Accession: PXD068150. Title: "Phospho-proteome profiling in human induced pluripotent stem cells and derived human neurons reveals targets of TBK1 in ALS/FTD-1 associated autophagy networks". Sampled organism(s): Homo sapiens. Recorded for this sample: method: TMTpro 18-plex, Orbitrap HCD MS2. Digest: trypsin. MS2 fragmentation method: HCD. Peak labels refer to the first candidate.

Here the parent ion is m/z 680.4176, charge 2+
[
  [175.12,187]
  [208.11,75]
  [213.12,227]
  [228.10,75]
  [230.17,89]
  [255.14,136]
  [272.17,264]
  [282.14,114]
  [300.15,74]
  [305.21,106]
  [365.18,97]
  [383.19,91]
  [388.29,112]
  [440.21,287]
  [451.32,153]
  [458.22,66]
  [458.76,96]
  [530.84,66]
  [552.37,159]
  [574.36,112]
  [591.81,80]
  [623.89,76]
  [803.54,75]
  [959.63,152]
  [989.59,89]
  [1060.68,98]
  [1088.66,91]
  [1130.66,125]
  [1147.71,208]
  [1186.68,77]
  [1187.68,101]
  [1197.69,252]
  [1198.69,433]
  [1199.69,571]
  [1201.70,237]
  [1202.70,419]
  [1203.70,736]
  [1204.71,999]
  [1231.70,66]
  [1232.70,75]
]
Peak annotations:
175.12 → y1
272.17 → y2
803.54 → y4
959.63 → y6
1060.68 → y7
530.84 → y7++
1147.71 → y8
574.36 → y8++
623.89 → y9++
213.12 → b2
300.15 → b3
458.22 → b5
989.59 → b7
1088.66 → b8
255.14 → y2-NH3
282.14 → b3-H2O
383.19 → b4-H2O
440.21 → b5-H2O
305.21 → cleaved tag
Likeliest peptide: [Acetyl]-AVSTGVK[TMTpro]VPR
ID confidence: 99%
Also possible: -
Molecular formula: C54[13C]7H107N15[15N]2O17 | Monoisotopic mass: 1358.8206 Da | Explained intensity: 33% | Backbone bonds with an ion: 9 of 9 | Protein match: Ubiquitin-conjugating enzyme E2 variant 2 (UBE2V2, Q15819) | Residues: 2-11 | Species: Homo sapiens | Measured neutral mass: 1358.821 Da | Order not fixed by the main ion series: none